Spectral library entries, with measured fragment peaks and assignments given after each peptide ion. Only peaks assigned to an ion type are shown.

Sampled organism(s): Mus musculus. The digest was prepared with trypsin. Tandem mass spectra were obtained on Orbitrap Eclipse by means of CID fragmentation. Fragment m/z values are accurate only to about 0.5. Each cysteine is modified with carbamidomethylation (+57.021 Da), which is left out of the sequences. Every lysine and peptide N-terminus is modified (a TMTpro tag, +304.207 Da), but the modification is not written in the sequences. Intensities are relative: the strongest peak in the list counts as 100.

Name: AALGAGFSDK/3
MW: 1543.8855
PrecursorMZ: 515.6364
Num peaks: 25
344.81 8 b5 2+
373.40 27 b6 2+
400.89 17 y4 2+
420.40 18 y5-H2O 2+
429.35 10 y5 2+ or b2-H2O
446.95 100 b7 2+
451.51 35 y1
464.81 3 y6 2+
490.49 73 b8 2+
493.33 3 y7 2+
509.71 10 parent-H2O 3+
538.94 9 b9-H2O 2+
548.01 21 b9 2+
560.59 7 b3
566.48 51 y2
617.43 7 b4
618.25 1 b4 isotope
635.42 6 y3-H2O
653.50 73 y3
688.49 20 b5
689.42 4 b5 isotope
745.50 50 b6
746.47 10 b6 isotope
800.47 3 y4
892.54 3 b7
P(correct): 0.99

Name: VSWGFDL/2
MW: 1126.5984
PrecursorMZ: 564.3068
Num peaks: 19
229.21 3 y2-H2O
247.02 51 y2
394.29 8 y3
404.43 24 b1
451.42 54 y4
452.45 4 y4 isotope
491.37 25 b2
492.54 5 b2 isotope
555.29 67 parent-H2O 2+
619.40 3 y5-H2O
637.39 20 y5
659.46 3 b3-H2O
677.42 42 b3
724.31 10 y6
734.44 34 b4
735.63 4 b4 isotope
881.60 100 b5
882.52 6 b5 isotope
996.64 47 b6
P(correct): 0.99

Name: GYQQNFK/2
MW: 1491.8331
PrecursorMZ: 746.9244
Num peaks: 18
362.32 7 b1
451.37 34 y1
497.34 6 a2
525.42 19 b2
598.48 17 y2
653.38 17 b3
654.56 4 b3 isotope
712.58 38 y3
738.36 100 parent-H2O 2+
781.38 17 b4
782.41 6 b4 isotope
840.59 20 y4
895.53 21 b5
968.54 21 y5
1014.59 8 a6
1042.55 47 b6
1043.48 6 b6 isotope
1131.63 12 y6
P(correct): 0.99

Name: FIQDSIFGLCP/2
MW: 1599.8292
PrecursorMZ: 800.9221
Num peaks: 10
276.11 30 y2
446.39 5 y4
593.34 19 y5
665.58 4 a3
1008.71 49 b6
1155.72 29 b7
1212.71 6 b8
1325.79 100 b9
1326.86 11 b9 isotope
1485.95 7 b10
P(correct): 0.98